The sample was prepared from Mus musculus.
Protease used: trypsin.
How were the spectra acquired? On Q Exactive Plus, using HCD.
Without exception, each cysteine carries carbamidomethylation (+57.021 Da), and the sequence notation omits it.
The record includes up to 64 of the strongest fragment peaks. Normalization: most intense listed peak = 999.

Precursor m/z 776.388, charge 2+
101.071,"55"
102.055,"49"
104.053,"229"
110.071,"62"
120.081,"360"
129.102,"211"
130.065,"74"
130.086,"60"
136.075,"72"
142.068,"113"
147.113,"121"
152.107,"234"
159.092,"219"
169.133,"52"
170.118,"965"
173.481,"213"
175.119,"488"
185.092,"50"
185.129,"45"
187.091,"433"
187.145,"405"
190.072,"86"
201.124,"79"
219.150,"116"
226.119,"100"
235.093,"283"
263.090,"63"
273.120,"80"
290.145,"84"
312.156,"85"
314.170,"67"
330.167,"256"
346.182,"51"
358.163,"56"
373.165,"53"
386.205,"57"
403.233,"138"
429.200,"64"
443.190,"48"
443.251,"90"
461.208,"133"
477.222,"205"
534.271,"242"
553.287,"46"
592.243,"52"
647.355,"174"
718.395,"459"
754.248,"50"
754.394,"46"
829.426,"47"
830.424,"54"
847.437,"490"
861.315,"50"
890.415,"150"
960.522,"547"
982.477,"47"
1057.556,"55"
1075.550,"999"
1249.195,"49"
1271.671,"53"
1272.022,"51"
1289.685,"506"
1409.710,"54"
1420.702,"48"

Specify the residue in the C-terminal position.
Arginine (R)

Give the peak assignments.
175.119	y1
290.145	y2
403.233	y3
534.271	y4
647.355	y5
718.395	y6
847.437	y7
960.522	y8
1075.550	y9
1289.685	y10
1420.702	y11
263.090	b2
477.222	b3
592.243	b4
273.120	y2-NH3
386.205	y3-NH3
829.426	y7-H2O
830.424	y7-NH3
1271.671	y10-H2O
235.093	a2
185.129	int. AL
314.170	int. LEA
330.167	int. K[hydroxyisobutyryl]D
346.182	int. MK[hydroxyisobutyryl]
358.163	int. DLE
429.200	int. DLEA
443.251	int. K[hydroxyisobutyryl]DL
461.208	int. MK[hydroxyisobutyryl]D
102.055	immonium E
104.053	immonium M

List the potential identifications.
1. MMK[hydroxyisobutyryl]DLEALMLDR: 0.90

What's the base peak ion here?
Assignment for m/z 1075.550: y9, i.e. the last 9 residues (DLEALMLDR), charge 1+.

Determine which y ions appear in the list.
y1, y2, y3, y4, y5, y6, y7, y8, y9, y10 and y11.

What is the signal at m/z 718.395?
The m/z 718.395 peak is y6, meaning the last 6 residues (ALMLDR), charge 1+.

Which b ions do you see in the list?
b2, b3 and b4.